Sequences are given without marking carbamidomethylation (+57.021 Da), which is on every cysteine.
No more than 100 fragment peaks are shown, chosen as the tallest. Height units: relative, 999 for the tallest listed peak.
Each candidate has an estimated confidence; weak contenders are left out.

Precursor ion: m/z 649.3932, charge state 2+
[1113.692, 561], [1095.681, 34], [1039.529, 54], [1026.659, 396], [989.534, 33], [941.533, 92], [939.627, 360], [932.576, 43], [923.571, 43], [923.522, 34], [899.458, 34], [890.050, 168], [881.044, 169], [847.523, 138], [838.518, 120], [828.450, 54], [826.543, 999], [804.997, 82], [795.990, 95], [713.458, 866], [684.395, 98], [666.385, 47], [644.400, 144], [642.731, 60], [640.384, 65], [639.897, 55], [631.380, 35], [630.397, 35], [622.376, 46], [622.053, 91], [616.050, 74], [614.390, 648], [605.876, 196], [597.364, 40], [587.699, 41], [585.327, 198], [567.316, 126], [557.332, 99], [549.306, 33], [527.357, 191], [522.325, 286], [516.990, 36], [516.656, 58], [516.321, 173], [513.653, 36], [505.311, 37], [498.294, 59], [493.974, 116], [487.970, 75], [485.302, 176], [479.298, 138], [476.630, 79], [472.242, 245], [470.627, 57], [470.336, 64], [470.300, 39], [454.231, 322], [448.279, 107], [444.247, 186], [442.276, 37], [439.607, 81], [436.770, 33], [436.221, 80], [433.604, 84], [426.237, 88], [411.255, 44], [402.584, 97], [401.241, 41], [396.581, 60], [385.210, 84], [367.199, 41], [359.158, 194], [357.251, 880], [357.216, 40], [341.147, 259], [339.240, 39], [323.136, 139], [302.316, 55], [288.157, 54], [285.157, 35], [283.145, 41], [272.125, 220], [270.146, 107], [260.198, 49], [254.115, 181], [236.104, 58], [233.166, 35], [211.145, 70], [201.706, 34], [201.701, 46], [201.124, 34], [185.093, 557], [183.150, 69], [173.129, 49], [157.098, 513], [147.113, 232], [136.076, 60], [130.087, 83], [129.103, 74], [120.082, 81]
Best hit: SPSSLLVSGLPIK (0.99)
Mods: none; Calculated monoisotopic mass: 1296.7653 Da; Mass error: +5.0 ppm; Intensity explained: 70%; Bonds covered: 12 of 12; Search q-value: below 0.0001; Protein: TCL1 family AKT coactivator B (TCL1B, G3N1Y7); Taxon: Bos taurus
Assignments:
- y1, 147.113
- y2, 260.198
- y3, 357.251
- y4, 470.336
- y5, 527.357
- y6, 614.390
- y7, 713.458
- y8, 826.543
- y9, 939.627
- y10, 1026.659
- y11, 1113.692
- y12++, 605.876
- b2, 185.093
- b3, 272.125
- b4, 359.158
- b5, 472.242
- b6, 585.327
- b7, 684.395
- b9, 828.450
- b10, 941.533
- y1-H2O, 129.103
- y1-NH3, 130.087
- y3-H2O, 339.240
- y6-NH3, 597.364
- y11-H2O, 1095.681
- b3-H2O, 254.115
- b4-H2O, 341.147
- b5-H2O, 454.231
- b6-H2O, 567.316
- b7-H2O, 666.385
- b10-H2O, 923.522
- a2, 157.098
- a5, 444.247
- a6, 557.332
- p-H2O++, 640.384
- internal-SL-CO, 173.129
- internal-LP-CO, 183.150
- internal-SL, 201.124
- internal-LP, 211.145
- internal-SSL-H2O, 270.146
- internal-SSL, 288.157
- internal-LVSG, 357.216
- internal-PSSL, 385.210
- internal-SSLL, 401.241
- internal-PSSLL, 498.294

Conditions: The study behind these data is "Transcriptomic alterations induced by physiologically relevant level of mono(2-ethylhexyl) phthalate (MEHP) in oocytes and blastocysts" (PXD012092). The sample material stems from Bos taurus. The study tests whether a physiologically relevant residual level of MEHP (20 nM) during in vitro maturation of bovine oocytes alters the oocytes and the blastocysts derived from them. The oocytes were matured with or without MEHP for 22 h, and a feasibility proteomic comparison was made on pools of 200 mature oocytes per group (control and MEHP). Pooled oocytes lysed in 8 M urea, reduced, alkylated, trypsin digested, desalted on Oasis HLB; nanoAcquity UPLC with a T3 HSS C18 column and a 155 min gradient; Q Exactive HF, DDA Top20. Sample conditions: material: in vitro matured oocytes (pool of 200). Proteolytic enzyme: trypsin.